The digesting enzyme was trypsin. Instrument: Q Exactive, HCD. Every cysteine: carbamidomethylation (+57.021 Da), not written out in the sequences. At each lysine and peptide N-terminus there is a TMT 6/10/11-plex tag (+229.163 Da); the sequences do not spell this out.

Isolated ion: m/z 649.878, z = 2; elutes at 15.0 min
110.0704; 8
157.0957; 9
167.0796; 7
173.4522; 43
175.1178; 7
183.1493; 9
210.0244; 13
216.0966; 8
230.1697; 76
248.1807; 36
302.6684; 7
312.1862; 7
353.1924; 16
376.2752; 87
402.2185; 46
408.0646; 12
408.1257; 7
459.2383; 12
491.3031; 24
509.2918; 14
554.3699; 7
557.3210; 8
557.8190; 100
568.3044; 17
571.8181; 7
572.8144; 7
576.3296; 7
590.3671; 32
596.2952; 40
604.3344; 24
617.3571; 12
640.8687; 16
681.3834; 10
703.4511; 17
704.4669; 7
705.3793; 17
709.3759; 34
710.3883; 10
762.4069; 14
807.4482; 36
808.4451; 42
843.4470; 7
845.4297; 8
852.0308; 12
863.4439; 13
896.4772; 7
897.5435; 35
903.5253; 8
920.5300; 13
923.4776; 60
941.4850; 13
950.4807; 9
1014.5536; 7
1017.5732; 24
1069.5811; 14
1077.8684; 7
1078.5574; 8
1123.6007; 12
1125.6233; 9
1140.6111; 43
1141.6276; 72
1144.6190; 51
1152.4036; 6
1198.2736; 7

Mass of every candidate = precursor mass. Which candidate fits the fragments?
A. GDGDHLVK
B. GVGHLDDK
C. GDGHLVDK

Option C: GDGHLVDK. Matched b and y ions: 5 for A, 4 for B and 11 for C.

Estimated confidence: almost certain, 99%
Assignments:
- 376.28: y1 +K
- 491.30: y2 +D
- 590.37: y3 +V
- 703.45: y4 +L
- 897.54: y6 +GH
- 402.22: b2 +GD
- 459.24: b3 +G
- 596.30: b4 +H
- 709.38: b5 +L
- 808.45: b6 +V
- 923.48: b7 +D
- 568.30: a4
- 681.38: a5
- 640.87: parent-H2O++
- 110.07: imm H
- 230.17: tag ion